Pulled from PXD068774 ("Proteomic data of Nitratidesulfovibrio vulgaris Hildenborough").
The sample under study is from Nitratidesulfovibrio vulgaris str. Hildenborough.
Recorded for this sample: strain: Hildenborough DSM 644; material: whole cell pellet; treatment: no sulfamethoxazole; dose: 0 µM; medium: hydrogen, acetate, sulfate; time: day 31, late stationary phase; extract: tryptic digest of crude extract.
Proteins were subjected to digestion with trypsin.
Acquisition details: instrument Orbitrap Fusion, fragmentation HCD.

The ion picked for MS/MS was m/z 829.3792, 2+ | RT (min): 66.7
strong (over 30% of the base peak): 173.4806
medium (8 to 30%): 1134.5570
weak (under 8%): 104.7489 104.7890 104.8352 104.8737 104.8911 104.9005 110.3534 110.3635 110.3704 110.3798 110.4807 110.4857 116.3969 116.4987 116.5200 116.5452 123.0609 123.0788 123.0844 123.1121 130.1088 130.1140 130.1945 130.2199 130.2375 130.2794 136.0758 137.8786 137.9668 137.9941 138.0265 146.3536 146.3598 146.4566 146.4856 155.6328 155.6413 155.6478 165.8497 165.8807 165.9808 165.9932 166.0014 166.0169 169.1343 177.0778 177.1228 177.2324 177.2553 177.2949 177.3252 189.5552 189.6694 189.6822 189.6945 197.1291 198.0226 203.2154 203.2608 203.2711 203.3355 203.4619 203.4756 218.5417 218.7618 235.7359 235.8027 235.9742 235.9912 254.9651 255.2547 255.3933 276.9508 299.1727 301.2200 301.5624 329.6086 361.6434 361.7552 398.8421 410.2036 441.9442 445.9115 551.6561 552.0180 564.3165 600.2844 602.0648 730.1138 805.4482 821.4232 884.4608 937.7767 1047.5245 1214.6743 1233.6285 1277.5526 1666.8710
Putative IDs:
1. YGQHGSGSRQSSGHGR - weak, 60%
2. something else - weak, 40%
Measured neutral mass: 1656.744 Da
Fragment matches:
mz,ion
136.0758,imm Y
600.2844,y6
884.4608,y8